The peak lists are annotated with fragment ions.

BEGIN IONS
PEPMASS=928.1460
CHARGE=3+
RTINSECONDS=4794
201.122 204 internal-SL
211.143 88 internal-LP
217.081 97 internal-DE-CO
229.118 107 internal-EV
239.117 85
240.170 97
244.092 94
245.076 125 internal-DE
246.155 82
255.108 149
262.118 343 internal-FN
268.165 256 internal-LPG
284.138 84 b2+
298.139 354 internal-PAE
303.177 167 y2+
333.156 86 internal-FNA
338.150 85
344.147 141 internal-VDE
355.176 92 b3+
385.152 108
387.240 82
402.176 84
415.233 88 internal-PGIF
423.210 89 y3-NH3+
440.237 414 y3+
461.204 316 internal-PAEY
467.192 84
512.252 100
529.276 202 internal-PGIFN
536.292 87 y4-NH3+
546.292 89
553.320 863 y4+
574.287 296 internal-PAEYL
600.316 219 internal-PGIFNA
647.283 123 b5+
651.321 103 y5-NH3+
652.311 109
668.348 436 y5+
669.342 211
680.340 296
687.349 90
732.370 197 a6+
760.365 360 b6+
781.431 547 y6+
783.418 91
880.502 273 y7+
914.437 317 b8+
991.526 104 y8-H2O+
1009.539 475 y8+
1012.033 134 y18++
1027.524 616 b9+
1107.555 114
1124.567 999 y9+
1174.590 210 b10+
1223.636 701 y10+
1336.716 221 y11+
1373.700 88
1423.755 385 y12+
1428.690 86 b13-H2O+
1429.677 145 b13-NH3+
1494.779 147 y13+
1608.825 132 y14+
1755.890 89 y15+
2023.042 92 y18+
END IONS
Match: WPAEYLPGIFNASLVDEVLDIHQR
Certainty: firm, 98%
Mods: none | Monoisotopic mass: 2781.4126 Da | Error: +1.3 ppm | Species: Escherichia coli | Neutral mass: 2781.416 Da | Order taken from the database: W1-P2, E4-Y5, P7-G8, Q23-R24

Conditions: Organism of origin: Escherichia coli. Proteins were digested with trypsin. Instrument = Q Exactive; fragmentation = HCD.